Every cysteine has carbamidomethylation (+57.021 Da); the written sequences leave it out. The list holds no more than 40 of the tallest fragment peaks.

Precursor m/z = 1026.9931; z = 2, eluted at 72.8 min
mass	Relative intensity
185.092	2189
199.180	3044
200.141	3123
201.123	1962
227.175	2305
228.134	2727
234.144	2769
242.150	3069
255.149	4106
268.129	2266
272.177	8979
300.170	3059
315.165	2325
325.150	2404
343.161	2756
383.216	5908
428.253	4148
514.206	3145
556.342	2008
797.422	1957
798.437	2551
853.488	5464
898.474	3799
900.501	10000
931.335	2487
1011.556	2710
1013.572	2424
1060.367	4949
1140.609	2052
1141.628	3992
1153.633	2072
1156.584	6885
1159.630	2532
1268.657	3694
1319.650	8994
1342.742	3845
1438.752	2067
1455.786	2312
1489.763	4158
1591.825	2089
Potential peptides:
1. YDPSTGIYGMDFYVVLGR | 60%
Measured neutral mass: 2051.972 Da
Assignments:
* 853.488 = y7
* 1156.584 = y10
* 1319.650 = y11
* 1489.763 = y13

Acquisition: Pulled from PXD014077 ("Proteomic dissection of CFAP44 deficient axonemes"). The analysed material came from Leishmania mexicana MHOM/GT/2001/U1103. The sample: strain: MHOM/GT/2001/U1103 Cas9 T7; material: flagellar skeletons (axonemes) of promastigotes; genotype: parental (Cas9 T7); extract: detergent- and salt-insoluble flagellar skeleton fraction. Digested with trypsin. Precursors were fragmented using HCD; instrument: Q Exactive.